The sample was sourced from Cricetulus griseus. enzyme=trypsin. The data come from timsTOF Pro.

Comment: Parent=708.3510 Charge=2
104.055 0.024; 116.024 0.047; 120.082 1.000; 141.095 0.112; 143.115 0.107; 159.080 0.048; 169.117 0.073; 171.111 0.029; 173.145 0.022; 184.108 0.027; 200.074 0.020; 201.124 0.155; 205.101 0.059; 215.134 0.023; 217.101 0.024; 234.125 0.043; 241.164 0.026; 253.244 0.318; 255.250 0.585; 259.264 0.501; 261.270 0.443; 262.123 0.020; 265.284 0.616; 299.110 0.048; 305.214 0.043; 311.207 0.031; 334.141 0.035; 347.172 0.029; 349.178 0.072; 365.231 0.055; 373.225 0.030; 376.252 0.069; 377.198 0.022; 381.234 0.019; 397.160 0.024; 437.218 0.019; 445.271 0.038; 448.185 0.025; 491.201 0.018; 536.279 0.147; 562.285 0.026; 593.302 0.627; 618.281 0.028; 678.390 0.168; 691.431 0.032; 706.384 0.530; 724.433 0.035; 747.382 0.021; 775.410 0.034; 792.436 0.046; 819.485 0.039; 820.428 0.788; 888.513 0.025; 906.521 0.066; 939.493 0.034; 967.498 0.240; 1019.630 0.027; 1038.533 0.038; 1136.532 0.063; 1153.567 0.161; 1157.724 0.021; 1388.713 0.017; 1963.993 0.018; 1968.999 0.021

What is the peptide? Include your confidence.
1) (+304.21)-AC(+57.02)GLNFADLM 99%

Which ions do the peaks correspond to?
104.055 is M immonium | 120.082 is F immonium | 171.111 is int. GL | 305.214 is cleaved tag | 334.141 is int. FAD | 376.252 is b1+ | 448.185 is int. NFAD | 536.279 is b2+ | 593.302 is b3+ | 678.390 is a4+ | 706.384 is b4+ | 792.436 is a5+ | 820.428 is b5+ | 967.498 is b6+ | 1038.533 is b7+ | 1136.532 is b8-NH3+ | 1153.567 is b8+

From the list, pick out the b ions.
b1, b2, b3, b4, b5, b6, b7 and b8.

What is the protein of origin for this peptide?
Synaptic vesicle membrane protein VAT-1 homolog (A0A8C2LCW7), residues 98 to 107 (shared; other genes: 1).

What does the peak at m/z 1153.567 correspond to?
m/z 1153.567, ion b8+, the first 8 residues (ACGLNFAD), charge 1+.